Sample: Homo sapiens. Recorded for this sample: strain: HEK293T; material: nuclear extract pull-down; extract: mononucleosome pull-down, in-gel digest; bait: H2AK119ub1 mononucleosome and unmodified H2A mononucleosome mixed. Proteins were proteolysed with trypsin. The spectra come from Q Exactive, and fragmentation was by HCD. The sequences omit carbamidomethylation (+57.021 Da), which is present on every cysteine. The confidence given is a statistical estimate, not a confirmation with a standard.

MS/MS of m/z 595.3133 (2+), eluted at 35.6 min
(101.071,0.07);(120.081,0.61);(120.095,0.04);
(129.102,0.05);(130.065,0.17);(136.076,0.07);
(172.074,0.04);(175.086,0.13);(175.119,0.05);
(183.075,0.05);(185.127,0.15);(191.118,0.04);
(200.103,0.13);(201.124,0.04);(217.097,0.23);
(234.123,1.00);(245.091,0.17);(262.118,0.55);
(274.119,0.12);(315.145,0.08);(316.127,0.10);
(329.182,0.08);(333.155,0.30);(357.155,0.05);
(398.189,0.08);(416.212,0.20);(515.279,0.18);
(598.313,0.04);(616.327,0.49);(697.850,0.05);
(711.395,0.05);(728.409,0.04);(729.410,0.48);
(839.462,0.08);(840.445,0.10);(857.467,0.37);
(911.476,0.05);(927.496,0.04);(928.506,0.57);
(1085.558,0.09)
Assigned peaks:
185.13 → y1
329.18 → y3
416.21 → y4
515.28 → y5
616.33 → y6
729.41 → y7
857.47 → y8
928.51 → y9
262.12 → b2
333.16 → b3
598.31 → y6-H2O
711.40 → y7-H2O
839.46 → y8-H2O
840.45 → y8-NH3
911.48 → y9-NH3
245.09 → b2-NH3
315.15 → b3-H2O
316.13 → b3-NH3
234.12 → a2
200.10 → AQ internal
201.12 → TV internal
101.07 → imm(Q)
120.08 → imm(F)
First choice: NFAQLTVSGSR[Label:13C(6)15N(4)]
Confidence in the match: confident
Modifications: a heavy SILAC label on R11
Formula: C44[13C]6H82N12[15N]4O17
Calculated mass: 1188.6127 Da
Cleavages seen: 8 of 10
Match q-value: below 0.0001
From protein: Replication factor C subunit 4 (RFC4, P35249)
Location: 125-135
Organism: Homo sapiens
Order not fixed by the main ion series: N1-F2, G9-S10